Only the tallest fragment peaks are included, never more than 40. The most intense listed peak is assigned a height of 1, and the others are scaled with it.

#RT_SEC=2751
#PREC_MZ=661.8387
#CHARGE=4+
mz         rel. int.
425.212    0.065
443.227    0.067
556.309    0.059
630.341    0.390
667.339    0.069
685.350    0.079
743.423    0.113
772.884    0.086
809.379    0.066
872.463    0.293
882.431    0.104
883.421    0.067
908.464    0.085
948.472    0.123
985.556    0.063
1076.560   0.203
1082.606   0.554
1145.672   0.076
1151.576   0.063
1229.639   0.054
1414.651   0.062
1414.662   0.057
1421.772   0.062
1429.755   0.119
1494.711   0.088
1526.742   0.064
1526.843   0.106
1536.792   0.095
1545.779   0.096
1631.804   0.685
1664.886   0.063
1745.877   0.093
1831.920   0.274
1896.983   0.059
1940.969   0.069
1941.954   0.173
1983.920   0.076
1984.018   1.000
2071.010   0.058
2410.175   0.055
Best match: QISNLQ(deam)QSISDAEQRGENALKDAK (fair); alternatively QISNLQQSISDAEQRGENALKDAK with an M+1 precursor (speculative); alternatively QISNLQQ(deam)SISDAEQRGENALKDAK (speculative)
Protein: Keratin, type II cytoskeletal 1 (KRT1, P04264); Position in protein: 418-441; Species: Homo sapiens; Observed mass: 2643.326 Da
Fragment ions under the best match: b4-H2O (425.212), b4 (443.227), b5 (556.309), b6-H2O (667.339), b6 (685.350), y14++ (772.884), b8-H2O (882.431), b8-NH3 (883.421), y11 (1229.639), y13 (1429.755), y14-H2O (1526.742), y15 (1631.804), y17 (1831.920), y18-H2O (1941.954), b19 (2071.010), b22-NH3 (2410.175)

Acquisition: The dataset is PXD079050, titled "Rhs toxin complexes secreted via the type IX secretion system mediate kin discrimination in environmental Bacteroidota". The sample was prepared from Chryseobacterium nematophagum. The sample: material: culture supernatant (secreted proteins); time: overnight culture; extract: TCA precipitation. Peptides were generated by digestion with trypsin. Mass spectrometer used: timsTOF HT.